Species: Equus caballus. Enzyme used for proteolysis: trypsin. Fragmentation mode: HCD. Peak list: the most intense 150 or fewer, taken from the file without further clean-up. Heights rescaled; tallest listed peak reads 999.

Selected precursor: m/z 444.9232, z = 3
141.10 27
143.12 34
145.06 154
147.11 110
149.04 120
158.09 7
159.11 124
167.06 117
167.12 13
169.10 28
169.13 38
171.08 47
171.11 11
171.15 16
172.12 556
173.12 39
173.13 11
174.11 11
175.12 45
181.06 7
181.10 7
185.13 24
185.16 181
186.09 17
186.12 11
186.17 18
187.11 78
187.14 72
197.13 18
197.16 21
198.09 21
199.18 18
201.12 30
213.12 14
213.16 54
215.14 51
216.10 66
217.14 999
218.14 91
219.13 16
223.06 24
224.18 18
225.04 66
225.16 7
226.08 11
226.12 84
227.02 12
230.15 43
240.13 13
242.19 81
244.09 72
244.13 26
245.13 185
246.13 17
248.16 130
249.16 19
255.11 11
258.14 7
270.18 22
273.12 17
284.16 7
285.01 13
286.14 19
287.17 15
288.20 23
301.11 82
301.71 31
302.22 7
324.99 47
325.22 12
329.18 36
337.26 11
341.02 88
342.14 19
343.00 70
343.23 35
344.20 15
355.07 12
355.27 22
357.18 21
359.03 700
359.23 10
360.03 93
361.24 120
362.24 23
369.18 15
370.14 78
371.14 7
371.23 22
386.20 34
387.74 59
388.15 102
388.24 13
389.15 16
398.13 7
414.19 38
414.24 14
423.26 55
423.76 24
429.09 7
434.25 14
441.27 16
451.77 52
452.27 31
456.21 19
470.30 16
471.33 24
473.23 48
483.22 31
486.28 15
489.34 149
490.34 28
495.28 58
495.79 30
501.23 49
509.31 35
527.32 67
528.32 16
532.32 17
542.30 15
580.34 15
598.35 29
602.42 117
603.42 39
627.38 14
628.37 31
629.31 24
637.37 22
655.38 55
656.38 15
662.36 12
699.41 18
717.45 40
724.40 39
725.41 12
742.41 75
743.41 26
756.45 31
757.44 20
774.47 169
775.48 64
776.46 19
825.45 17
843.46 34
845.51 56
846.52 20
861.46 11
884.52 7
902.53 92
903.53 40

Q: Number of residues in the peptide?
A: Peptide length = 13 residues.

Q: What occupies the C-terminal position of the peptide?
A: Lysine (K).

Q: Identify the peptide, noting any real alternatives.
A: MLVSGAGDIKLTK (prob. 0.99)

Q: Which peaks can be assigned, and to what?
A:
y1 147.11
y2 248.16
y3 361.24
y4 489.34
y5 602.42
y5++ 301.71
y6 717.45
y6++ 359.23
y7 774.47
y7++ 387.74
y8 845.51
y8++ 423.26
y9 902.53
y9++ 451.77
y10++ 495.28
b2 245.13
b3 344.20
y2-H2O 230.15
y3-H2O 343.23
y4-H2O 471.33
y9-H2O 884.52
y10-H2O++ 486.28
a2 217.14
internal-GAG 186.09
internal-SGA-H2O 198.09
internal-SGA 216.10
internal-VSG-H2O 226.12
internal-AGD 244.09
internal-VSG 244.13
internal-SGAG 273.12
internal-GDI 286.14
internal-GAGD 301.11
internal-IKL 355.27
internal-AGDI 357.18
internal-DIKL 470.30
a2 isotope 218.14
b2 isotope 246.13
y2 isotope 249.16
y5++ isotope 302.22
y3 isotope 362.24
y7++ isotope 388.24
y8++ isotope 423.76
y9++ isotope 452.27
y4 isotope 490.34
y10++ isotope 495.79
y5 isotope 603.42
y7 isotope 775.48
y8 isotope 846.52
y9 isotope 903.53

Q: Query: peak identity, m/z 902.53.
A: That's y9 at m/z 902.53, in other words the last 9 residues (GAGDIKLTK), charge 1+.

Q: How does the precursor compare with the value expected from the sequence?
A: Computed m/z 444.9234, giving -0.4 ppm error.

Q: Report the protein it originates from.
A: Chaperonin containing TCP1 subunit 6B (CCT6B, A0A5F5PMG6), residues 46 to 58 (shared; other genes: 1).

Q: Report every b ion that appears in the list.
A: b2 and b3.